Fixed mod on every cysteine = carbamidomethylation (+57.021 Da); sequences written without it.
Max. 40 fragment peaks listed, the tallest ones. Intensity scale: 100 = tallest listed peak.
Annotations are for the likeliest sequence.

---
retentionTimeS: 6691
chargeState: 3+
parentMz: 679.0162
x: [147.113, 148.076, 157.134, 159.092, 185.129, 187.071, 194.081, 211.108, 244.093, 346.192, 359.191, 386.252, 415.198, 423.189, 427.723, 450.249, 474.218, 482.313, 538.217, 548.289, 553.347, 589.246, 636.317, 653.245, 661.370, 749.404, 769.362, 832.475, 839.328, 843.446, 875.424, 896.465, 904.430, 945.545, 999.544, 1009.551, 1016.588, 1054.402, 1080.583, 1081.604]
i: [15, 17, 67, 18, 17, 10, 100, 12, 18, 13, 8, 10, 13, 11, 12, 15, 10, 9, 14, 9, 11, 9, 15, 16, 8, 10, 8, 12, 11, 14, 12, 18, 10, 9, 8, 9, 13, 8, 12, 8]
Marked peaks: 147.113 -> y1; 157.134 -> a2; 185.129 -> b2; 386.252 -> y3-64; 450.249 -> y3; 636.317 -> y5; 749.404 -> y6; 896.465 -> y7; 1009.551 -> y8; 1016.588 -> y9-64; 1080.583 -> y9
Hits:
- AIGEQNENVAIFLADM[Oxidation]RK (0.90)
Mods: oxidation on M16; Organism: Caenorhabditis elegans; Neutral mass: 2034.027 Da

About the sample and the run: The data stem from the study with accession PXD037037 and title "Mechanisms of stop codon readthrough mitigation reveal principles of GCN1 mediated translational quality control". Species in the dataset: Caenorhabditis elegans and Homo sapiens. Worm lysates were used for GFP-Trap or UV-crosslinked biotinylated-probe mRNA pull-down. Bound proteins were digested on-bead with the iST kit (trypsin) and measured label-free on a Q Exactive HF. Proteins were cut into peptides with trypsin. The peptide ions were fragmented by HCD; the mass spectrometer was Q Exactive HF.